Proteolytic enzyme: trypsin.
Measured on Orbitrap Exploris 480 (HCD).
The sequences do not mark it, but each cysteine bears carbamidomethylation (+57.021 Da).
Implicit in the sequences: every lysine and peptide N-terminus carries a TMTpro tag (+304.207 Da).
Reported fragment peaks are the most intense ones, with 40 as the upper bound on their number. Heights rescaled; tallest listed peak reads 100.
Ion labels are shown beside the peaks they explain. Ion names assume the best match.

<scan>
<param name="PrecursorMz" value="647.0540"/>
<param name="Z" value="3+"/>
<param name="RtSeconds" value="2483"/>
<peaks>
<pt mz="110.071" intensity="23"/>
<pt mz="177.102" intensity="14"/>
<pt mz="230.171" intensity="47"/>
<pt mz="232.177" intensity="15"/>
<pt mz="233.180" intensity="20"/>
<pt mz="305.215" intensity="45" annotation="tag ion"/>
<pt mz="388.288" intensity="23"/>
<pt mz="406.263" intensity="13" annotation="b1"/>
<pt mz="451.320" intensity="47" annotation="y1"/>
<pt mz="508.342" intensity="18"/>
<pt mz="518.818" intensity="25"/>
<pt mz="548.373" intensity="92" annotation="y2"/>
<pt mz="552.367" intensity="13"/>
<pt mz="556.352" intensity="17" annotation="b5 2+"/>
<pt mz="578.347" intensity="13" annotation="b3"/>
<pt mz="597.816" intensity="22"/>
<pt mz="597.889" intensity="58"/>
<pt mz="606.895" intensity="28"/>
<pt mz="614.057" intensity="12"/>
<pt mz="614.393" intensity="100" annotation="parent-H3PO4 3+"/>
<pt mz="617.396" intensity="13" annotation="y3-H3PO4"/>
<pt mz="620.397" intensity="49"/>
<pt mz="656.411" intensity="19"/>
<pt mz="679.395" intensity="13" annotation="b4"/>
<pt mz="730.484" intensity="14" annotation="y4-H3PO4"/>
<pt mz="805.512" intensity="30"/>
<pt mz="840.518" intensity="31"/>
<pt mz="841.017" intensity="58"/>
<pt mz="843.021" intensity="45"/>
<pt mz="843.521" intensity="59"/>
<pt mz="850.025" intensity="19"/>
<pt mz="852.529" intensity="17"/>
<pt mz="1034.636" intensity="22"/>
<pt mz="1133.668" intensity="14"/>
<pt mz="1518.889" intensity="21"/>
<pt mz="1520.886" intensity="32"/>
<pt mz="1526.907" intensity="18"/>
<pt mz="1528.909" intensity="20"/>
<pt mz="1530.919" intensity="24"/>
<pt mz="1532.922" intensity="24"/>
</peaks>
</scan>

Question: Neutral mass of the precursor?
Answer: Mass (neutral) 1938.140 Da, computed as (m/z − 1.00728) × 3.

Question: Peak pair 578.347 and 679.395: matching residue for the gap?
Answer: The interval measures 101.048 and matches threonine (T), residue mass 101.048.

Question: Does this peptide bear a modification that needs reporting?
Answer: Yes, record phosphorylation on S7.

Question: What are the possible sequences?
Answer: TTATKIS(+79.97)PK [0.99]

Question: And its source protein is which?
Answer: Protein phosphatase 1 regulatory subunit 12A (PPP1R12A, O14974), residues 416 to 424.

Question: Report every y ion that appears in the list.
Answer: y1 and y2.